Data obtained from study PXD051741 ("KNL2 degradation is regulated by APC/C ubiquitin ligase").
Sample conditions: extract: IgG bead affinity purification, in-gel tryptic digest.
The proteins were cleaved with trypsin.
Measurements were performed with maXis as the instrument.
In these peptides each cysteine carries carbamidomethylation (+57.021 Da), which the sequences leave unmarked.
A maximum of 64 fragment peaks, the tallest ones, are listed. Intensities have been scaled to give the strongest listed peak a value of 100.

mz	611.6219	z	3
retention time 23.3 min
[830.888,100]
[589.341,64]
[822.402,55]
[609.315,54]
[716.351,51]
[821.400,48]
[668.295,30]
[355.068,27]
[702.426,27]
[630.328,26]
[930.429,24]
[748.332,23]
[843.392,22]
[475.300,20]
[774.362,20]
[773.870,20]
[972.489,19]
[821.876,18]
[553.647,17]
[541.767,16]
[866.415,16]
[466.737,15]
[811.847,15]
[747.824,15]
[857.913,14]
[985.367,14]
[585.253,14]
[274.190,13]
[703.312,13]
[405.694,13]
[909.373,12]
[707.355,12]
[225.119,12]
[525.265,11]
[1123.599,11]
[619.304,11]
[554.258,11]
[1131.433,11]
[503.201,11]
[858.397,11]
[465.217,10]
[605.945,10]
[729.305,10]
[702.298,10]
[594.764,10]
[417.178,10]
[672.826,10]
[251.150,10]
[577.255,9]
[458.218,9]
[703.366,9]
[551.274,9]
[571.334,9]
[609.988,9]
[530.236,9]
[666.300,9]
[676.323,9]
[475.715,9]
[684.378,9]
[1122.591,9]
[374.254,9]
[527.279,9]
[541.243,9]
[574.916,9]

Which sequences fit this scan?
#1 TANDGDHGSEFLNTAKR | very high

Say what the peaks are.
830.888 [y15++] | 589.341 [y5] | 716.351 [y13++] | 702.426 [y6] | 630.328 [y11++] | 475.300 [y4] | 773.870 [y14++] | 821.876 [y15-H2O++] | 866.415 [y16++] | 707.355 [y13-H2O++] | 1123.599 [y10 isotope] | 554.258 [y15+++] | 1131.433 [b11] | 605.945 [precursor-NH3+++] | 571.334 [y5-H2O] | 1122.591 [y10] | 374.254 [y3]